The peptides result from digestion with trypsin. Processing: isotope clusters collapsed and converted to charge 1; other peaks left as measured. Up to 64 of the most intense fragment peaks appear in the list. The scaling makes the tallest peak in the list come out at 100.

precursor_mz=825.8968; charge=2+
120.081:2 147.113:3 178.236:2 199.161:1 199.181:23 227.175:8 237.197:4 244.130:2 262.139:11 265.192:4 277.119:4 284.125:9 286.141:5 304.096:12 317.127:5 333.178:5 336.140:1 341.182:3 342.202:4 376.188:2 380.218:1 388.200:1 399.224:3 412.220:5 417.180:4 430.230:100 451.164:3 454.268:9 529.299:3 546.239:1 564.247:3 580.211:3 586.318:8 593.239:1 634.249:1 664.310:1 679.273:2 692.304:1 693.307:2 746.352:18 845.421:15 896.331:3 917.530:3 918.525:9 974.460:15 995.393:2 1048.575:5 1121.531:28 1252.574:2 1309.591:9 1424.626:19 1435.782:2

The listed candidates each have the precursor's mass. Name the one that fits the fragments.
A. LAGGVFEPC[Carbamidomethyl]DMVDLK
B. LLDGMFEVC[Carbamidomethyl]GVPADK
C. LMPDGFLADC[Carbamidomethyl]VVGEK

The answer is B, LLDGMFEVC[Carbamidomethyl]GVPADK.

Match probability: 99%
Annotation: y(4) = 430.230 | y(10) = 1121.531 | a(2) = 199.181 | y(13) = 1424.626 | y(7) = 746.352 | y(9) = 974.460 | y(8) = 845.421 | internal DGM = 304.096 | y(2) = 262.139 | y(12) = 1309.591 | internal PAD = 284.125 | y(6) = 586.318 | b(2) = 227.175 | internal VC[Carbamidomethyl]G = 317.127 | y(3) = 333.178 | y(4)-H2O = 412.220 | internal LDG = 286.141 | internal LDGM = 417.180 | b(3) = 342.202 | internal FE = 277.119 | y(1) = 147.113 | internal DGMF = 451.164 | b(4) = 399.224 | y(5) = 529.299 | y(2)-H2O = 244.130 | immonium F = 120.081 | internal FEV = 376.188 | y(11) = 1252.574 | internal GMF = 336.140